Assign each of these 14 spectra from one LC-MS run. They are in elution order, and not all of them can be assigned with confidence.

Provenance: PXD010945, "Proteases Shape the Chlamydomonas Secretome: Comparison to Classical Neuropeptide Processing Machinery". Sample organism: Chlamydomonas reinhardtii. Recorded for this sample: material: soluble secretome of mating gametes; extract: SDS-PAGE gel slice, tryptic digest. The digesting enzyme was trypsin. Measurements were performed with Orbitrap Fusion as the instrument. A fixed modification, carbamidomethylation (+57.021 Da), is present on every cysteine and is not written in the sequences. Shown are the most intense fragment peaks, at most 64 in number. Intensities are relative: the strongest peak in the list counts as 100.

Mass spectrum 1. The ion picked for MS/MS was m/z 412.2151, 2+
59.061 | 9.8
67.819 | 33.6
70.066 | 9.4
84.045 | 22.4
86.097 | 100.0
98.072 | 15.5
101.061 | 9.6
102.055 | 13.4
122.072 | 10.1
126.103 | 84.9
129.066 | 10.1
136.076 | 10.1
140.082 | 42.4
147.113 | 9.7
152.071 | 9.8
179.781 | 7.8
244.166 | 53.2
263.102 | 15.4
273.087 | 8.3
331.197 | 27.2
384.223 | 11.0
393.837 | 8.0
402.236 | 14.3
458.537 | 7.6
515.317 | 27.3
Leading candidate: unidentified

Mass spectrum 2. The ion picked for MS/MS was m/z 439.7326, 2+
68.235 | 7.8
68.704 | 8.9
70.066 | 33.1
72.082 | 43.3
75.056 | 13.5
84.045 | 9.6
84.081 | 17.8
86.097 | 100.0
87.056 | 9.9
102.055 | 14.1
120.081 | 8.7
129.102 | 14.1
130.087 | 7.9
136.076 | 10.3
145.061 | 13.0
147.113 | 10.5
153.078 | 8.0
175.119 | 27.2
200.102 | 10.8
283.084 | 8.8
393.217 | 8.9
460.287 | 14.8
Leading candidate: not identified

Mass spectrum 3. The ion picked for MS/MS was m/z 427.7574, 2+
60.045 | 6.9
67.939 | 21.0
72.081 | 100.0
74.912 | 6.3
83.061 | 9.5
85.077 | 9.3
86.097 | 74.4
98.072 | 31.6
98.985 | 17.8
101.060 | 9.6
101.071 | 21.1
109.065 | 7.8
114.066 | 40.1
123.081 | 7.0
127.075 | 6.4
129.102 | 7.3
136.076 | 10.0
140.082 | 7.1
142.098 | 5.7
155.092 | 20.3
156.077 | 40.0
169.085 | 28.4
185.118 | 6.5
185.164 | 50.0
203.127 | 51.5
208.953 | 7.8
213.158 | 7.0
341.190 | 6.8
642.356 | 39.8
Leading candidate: unknown

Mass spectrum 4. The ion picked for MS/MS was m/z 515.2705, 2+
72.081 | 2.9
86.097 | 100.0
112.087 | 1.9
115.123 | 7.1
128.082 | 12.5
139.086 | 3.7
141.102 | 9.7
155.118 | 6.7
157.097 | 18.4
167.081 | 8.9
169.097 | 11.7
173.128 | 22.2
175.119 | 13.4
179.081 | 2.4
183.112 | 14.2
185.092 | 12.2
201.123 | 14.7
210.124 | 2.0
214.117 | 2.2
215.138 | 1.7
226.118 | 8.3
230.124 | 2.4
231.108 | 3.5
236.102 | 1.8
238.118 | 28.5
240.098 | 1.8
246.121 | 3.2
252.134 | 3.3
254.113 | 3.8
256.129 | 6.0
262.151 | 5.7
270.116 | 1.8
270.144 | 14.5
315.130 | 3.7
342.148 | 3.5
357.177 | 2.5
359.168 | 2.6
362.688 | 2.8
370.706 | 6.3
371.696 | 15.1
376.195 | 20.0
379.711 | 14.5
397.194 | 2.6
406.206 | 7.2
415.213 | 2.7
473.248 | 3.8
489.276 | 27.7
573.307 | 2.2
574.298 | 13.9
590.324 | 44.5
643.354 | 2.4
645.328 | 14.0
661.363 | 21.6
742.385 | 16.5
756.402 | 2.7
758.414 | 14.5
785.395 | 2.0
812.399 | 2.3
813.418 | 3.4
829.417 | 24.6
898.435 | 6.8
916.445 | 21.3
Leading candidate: no confident match

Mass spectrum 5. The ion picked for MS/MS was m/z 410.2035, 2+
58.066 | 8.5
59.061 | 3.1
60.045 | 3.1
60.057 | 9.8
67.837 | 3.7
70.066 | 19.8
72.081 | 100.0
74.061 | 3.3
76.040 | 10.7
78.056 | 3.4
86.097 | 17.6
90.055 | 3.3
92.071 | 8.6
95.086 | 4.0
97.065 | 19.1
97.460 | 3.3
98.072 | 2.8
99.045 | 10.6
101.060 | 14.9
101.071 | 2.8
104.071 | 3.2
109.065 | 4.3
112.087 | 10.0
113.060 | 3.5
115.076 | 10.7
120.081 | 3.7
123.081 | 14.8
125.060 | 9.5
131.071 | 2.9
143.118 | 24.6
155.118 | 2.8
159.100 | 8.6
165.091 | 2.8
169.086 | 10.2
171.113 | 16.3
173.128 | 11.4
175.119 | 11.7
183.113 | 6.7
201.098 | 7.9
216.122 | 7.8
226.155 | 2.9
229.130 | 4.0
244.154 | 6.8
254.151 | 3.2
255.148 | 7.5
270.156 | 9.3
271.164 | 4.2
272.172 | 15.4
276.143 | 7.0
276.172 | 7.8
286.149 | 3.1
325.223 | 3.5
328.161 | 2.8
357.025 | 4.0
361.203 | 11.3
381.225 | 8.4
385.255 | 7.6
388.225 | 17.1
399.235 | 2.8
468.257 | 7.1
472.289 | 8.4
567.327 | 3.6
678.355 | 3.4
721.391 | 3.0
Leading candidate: not identified

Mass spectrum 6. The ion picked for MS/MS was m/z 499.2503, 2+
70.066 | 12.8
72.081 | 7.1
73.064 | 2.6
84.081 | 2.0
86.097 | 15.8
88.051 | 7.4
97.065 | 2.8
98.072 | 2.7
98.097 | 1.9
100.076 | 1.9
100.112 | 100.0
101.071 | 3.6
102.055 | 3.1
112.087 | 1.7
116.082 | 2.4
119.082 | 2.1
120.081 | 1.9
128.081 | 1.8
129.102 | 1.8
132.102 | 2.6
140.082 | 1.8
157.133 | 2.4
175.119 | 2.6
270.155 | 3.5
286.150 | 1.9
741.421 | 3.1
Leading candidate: no reliable match

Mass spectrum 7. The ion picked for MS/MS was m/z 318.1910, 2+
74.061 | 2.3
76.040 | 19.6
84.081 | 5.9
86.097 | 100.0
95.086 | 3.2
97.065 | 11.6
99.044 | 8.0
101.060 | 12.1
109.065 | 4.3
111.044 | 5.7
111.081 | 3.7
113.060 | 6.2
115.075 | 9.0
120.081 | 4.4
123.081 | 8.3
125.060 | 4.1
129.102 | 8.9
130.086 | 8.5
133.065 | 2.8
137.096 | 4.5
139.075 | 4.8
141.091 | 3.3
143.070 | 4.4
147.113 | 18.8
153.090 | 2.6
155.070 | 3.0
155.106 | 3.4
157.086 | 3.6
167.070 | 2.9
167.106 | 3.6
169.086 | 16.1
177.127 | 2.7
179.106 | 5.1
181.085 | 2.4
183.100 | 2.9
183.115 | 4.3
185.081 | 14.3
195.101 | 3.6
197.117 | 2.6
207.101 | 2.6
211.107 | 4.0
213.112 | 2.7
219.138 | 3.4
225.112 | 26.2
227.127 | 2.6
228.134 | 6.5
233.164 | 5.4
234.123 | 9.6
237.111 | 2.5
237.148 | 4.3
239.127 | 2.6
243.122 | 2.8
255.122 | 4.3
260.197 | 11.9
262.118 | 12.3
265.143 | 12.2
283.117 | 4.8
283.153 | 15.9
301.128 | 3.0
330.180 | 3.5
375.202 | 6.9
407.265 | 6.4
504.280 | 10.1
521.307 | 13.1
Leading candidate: no reliable match

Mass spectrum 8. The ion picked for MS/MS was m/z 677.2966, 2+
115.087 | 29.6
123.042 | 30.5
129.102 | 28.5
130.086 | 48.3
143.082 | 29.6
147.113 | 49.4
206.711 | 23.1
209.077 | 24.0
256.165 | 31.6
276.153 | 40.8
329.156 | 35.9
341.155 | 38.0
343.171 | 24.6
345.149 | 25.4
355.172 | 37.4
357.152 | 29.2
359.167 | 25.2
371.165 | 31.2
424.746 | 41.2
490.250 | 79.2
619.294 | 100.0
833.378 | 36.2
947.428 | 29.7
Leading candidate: no peptide assigned

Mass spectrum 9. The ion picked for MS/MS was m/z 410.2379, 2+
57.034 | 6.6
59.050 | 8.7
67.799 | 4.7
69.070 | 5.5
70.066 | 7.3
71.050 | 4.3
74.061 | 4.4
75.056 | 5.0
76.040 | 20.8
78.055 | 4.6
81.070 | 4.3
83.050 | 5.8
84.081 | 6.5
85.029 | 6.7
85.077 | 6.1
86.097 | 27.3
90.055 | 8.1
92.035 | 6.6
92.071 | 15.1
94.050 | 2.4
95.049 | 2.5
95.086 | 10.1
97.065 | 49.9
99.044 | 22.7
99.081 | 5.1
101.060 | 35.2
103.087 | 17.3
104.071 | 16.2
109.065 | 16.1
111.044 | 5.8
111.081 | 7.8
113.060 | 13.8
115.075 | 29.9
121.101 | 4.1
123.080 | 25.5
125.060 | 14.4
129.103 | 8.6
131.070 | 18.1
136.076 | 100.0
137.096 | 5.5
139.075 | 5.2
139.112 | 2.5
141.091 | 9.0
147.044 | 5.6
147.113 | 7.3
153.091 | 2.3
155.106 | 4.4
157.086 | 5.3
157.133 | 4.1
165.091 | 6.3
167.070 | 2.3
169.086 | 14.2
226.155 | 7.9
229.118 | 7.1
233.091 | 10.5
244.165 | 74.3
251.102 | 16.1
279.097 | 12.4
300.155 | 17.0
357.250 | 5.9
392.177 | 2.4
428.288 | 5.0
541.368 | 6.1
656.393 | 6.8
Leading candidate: no confident match

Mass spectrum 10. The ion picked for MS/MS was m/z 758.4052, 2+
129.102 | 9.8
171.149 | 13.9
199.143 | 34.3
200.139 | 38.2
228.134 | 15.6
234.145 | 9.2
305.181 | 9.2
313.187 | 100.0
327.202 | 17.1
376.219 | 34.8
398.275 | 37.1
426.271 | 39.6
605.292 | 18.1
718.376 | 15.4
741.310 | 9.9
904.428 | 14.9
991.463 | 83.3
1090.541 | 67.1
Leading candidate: unassigned

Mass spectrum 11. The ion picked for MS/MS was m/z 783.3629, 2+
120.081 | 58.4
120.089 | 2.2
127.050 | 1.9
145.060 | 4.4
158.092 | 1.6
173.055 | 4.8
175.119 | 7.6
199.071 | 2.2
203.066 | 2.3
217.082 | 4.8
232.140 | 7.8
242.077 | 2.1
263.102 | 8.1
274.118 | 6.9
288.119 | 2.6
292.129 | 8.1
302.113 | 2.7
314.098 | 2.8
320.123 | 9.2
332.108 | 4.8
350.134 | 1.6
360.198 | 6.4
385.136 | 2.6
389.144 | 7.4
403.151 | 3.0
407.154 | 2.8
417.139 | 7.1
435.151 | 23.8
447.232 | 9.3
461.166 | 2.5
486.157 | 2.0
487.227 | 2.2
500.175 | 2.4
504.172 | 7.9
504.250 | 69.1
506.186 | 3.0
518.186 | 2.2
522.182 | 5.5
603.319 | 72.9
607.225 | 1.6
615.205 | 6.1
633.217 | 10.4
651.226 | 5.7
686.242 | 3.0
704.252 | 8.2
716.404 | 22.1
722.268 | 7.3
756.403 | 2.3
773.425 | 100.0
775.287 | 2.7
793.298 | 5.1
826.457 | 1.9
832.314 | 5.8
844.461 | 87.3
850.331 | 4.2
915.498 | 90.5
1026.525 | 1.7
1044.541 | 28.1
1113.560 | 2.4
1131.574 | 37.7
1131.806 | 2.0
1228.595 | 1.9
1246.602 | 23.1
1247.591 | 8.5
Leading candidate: no peptide assigned

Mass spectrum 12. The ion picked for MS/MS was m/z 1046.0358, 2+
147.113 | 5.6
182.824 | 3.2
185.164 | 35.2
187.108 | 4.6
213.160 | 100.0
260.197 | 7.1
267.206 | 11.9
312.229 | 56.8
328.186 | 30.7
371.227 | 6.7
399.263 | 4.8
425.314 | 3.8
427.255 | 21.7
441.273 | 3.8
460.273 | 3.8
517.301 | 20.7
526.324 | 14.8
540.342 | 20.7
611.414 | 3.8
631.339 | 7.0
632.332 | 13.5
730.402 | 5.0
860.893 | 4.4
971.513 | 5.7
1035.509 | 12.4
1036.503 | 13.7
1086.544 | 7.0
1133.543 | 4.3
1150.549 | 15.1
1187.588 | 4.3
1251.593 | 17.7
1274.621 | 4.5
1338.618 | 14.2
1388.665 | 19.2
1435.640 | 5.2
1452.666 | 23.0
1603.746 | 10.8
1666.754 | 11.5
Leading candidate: no peptide assigned

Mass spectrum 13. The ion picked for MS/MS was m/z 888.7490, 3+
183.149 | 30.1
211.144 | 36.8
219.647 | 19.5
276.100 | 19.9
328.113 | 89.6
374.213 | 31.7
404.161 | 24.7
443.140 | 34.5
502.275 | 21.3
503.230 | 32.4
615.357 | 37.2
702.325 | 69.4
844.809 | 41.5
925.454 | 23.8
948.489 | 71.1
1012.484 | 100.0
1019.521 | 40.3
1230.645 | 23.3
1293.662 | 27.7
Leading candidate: not identified

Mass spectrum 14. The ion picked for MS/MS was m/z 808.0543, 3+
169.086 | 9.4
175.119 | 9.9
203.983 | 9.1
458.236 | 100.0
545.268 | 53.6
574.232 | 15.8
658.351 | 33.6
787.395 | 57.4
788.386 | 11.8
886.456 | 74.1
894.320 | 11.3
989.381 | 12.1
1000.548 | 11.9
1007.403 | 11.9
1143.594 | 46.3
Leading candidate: no peptide assigned
Part of the spectrum fits: EASNM[Oxidation]TDEISALGSLVELSGPER (3+, m/z 807.71): y1 175.119, y4 458.236, y5 545.268, y6 658.351, y7 787.395, b8 894.320, b9 1007.403, y11 1143.594